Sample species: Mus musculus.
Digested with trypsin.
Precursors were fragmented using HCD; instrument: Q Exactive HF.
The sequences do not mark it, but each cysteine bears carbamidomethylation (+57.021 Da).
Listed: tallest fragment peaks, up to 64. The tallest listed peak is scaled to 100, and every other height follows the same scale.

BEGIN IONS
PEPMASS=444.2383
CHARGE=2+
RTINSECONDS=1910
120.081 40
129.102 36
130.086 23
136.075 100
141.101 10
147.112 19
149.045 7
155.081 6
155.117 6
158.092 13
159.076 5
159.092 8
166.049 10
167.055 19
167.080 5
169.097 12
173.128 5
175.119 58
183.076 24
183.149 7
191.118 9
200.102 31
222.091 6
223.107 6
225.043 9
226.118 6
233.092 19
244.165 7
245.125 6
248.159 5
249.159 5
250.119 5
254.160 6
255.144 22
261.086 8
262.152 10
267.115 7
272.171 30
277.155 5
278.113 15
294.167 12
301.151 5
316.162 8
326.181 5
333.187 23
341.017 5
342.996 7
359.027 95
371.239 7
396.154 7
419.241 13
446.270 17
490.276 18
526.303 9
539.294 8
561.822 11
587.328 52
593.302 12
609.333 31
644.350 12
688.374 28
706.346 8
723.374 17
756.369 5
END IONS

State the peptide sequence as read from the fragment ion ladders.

The precursor at m/z 444.2383 with charge 2+ has a neutral mass of 886.462 Da.

Start at 19.018 (water plus a proton) and follow the y series from the C-terminus:
y1 175.119: +156.101 = R
y2 272.171: +97.052 = P
y3 419.241: +147.070 = F
y4 490.276: +71.035 = A
y5 587.328: +97.052 = P
y6 688.374: +101.046 = T
Interval from the last y ion to the full peptide (MH+): 199.10 = possibly A + Q

Starting from a proton (1.007), the b series reads from the N-terminus:
b2 200.102: +199.095 = possibly A + Q
b3 301.151: +101.049 = T

What the steps support is [gap 199.095]TPAFPR; they leave the rest open.

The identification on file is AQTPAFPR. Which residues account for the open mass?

The gap of 199.095 is AQ, calculated 199.096.
Its calculated mass is 886.466 Da, and the precursor gives 886.462.

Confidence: 99%
Interpreted peaks: 120.081 Imm-F; 158.092 y1-NH3; 175.119 y1; 183.076 b2-NH3; 200.102 b2; 254.160 y2-H2O; 255.144 y2-NH3; 272.171 y2; 294.167 y5++; 301.151 b3; 419.241 y3; 490.276 y4; 587.328 y5; 688.374 y6